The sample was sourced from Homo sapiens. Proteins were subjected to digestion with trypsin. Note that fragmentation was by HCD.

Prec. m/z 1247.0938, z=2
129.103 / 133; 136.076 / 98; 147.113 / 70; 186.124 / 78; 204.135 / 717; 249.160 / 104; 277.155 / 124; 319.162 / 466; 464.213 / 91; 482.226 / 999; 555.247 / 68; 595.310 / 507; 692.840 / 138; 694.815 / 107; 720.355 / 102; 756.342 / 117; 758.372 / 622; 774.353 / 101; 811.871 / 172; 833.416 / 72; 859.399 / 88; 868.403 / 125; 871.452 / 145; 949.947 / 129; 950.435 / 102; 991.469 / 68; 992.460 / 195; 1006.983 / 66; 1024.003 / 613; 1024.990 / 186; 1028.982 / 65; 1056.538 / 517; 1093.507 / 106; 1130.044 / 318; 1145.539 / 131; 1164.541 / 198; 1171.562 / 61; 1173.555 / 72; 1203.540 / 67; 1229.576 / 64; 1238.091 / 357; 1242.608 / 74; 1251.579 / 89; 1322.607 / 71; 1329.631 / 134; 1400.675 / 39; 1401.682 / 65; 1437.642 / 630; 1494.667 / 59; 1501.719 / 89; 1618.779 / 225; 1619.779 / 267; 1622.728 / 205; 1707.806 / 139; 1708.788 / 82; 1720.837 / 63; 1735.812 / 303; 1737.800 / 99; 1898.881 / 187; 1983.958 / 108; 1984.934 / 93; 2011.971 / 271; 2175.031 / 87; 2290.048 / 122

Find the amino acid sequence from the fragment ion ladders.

A neutral mass of 2492.173 Da follows from the precursor at m/z 1247.0938 with charge 2+.

Reading from the C-terminal end, the y series starts at water plus a proton (19.018):
y1 147.113: +128.095 = K
y2 204.135: +57.022 = G
y3 319.162: +115.027 = D
y4 482.226: +163.064 = Y
y5 595.310: +113.084 = L/I
y6 758.372: +163.062 = Y
y7 871.452: +113.080 = L/I
y9 1056.538: +185.086 = a gap that may be A + N, or G + Q (this step gives no order)
y10 1171.562: +115.024 = D
y11 1242.608: +71.046 = A
y12 1329.631: +87.023 = S
y13 1400.675: +71.044 = A
y14 1501.719: +101.044 = T
Delta mass, final y ion to intact peptide (MH+): 991.46 = an unread stretch

Reading the b ions from the N-terminus, with a proton (1.007) as the start:
b(n) 774.353: +773.346 = an unread stretch
b(n) 992.460: +218.107 = a gap that may be A + F (this step gives no order)
b(n) 1093.507: +101.047 = T
b(n) 1164.541: +71.034 = A
b(n) 1251.579: +87.038 = S
b(n) 1322.607: +71.028 = A
b(n) 1437.642: +115.035 = D
b(n) 1494.667: +57.025 = G
b(n) 1622.728: +128.061 = Q
b(n) 1735.812: +113.084 = L/I
b(n) 1898.881: +163.069 = Y
b(n) 2011.971: +113.090 = L/I
b(n) 2175.031: +163.060 = Y
b(n) 2290.048: +115.017 = D
Gap between the last b ion and the whole peptide (MH+, less water): 185.12 = a gap that may be G + K (this step gives no order)

These steps get as far as <gap 773.346><gap 218.107>TASADGQLYLYDGK, leaving the gaps open. L = Leu or Ile.

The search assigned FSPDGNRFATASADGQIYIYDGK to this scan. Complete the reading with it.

FSPDGNR accounts for the 773.346 gap (calc. 773.346).
FA accounts for the 218.107 gap (calc. 218.106).
Whole peptide: calculated 2492.161 Da, measured 2492.173.

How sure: near certain, 99%
Peak identities: 147.113 -> y1+ | 204.135 -> y2+ | 319.162 -> y3+ | 482.226 -> y4+ | 595.310 -> y5+ | 758.372 -> y6+ | 871.452 -> y7+ | 1056.538 -> y9+ | 1171.562 -> y10+ | 1242.608 -> y11+ | 1329.631 -> y12+ | 1400.675 -> y13+ | 1501.719 -> y14+ | 1024.003 -> y19++ | 1130.044 -> y21++ | 1173.555 -> y22++ | 774.353 -> b7+ | 992.460 -> b9+ | 1093.507 -> b10+ | 1164.541 -> b11+ | 1251.579 -> b12+ | 1322.607 -> b13+ | 1437.642 -> b14+ | 1494.667 -> b15+ | 1622.728 -> b16+ | 811.871 -> b16++ | 1735.812 -> b17+ | 868.403 -> b17++ | 1898.881 -> b18+ | 949.947 -> b18++ | 2011.971 -> b19+ | 2175.031 -> b20+ | 2290.048 -> b21+ | 1145.539 -> b21++ | 129.103 -> y1-H2O+ | 186.124 -> y2-H2O+ | 464.213 -> y4-H2O+ | 756.342 -> b7-H2O+ | 859.399 -> b17-H2O++ | 1707.806 -> a17+ | 1983.958 -> a19+ | 1238.091 -> precursor-H2O++ | 249.160 -> int IY-CO | 277.155 -> int IY | 555.247 -> int YIYD | 136.076 -> immonium Y | 1401.682 -> y13+ isotope